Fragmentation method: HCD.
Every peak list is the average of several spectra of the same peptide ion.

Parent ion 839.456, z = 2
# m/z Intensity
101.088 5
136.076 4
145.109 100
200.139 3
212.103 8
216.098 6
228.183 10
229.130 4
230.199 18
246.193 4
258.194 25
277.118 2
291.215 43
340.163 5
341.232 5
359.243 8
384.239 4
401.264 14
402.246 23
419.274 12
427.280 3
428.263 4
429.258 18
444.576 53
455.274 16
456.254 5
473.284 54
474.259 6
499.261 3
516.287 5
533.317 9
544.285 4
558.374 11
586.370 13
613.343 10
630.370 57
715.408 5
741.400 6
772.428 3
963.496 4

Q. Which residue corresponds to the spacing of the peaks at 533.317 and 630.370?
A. Observed difference: 97.053. Matching residue: proline (P). Residue mass: 97.053.

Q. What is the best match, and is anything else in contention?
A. [+144.1021]-LTNIEGFEPNQK[+144.1021] (confidence 99%)

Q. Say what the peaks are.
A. 291.22 (y1+); 419.27 (y2+); 533.32 (y3+); 630.37 (y4+); 963.50 (y7+); 258.19 (b1+); 359.24 (b2+); 473.28 (b3+); 586.37 (b4+); 715.41 (b5+); 772.43 (b6+); 401.26 (y2-H2O+); 402.25 (y2-NH3+); 516.29 (y3-NH3+); 613.34 (y4-NH3+); 741.40 (y5-H2O+); 341.23 (b2-H2O+); 455.27 (b3-H2O+); 456.25 (b3-NH3+); 230.20 (a1+); 558.37 (a4+); 212.10 (internal PN); 216.10 (internal TN); 277.12 (internal FE); 340.16 (internal PNQ); 145.11 (tag ion)